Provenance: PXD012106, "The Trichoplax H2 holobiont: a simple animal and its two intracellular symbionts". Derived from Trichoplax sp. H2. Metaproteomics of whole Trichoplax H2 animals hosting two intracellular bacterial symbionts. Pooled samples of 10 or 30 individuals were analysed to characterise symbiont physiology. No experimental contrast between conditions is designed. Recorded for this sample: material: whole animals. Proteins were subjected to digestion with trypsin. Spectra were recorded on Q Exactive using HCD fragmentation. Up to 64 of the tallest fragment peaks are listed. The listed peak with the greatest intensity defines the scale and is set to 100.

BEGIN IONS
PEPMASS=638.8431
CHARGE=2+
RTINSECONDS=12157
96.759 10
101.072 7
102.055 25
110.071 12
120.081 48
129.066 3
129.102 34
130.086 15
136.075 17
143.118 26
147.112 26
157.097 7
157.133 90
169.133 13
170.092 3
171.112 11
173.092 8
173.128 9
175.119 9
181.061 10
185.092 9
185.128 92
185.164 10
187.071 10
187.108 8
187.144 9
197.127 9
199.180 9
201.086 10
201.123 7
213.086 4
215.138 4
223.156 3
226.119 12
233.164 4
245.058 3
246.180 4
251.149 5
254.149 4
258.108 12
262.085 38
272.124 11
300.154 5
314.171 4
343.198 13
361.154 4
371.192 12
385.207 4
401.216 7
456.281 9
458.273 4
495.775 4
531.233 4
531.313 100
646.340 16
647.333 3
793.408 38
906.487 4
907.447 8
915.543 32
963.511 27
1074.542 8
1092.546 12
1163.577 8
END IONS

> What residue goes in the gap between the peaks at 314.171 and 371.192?
Subtraction gives 57.021, which matches the residue mass of glycine (G) (57.021).

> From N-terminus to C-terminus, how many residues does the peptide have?
Residues: 12.

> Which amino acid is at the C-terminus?
It is lysine (K).

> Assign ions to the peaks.
y1 = 147.112; y2 = 246.180; y5 = 531.313; y6 = 646.340; y7 = 793.408; y8 = 906.487; y9 = 963.511; y10 = 1092.546; b2 = 185.128; b3 = 314.171; b4 = 371.192; y1-18 = 129.102; y1-17 = 130.086; y10-18 = 1074.542; a2 = 157.133; a4 = 343.198; int(GL-28) = 143.118; int(PS-28) = 157.097; int(GL) = 171.112; int(AE-28) = 173.092; int(TV-28) = 173.128; int(PS) = 185.092; int(EG) = 187.071; int(AE) = 201.086; int(TV) = 201.123; int(DP) = 213.086; int(AEG) = 258.108; int(EGL) = 300.154; int(PSTV) = 385.207; imm. E = 102.055; imm. F = 120.081

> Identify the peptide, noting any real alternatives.
  LAEGLFDPSTVK, 0.99

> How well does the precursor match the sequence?
The theoretical value, m/z 638.8428, yields a relative error of +0.5 ppm.

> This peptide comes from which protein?
Actin-like protein 6A (TRIADDRAFT_29808, B3S5L8, Trichoplax adhaerens), residues 307 to 318.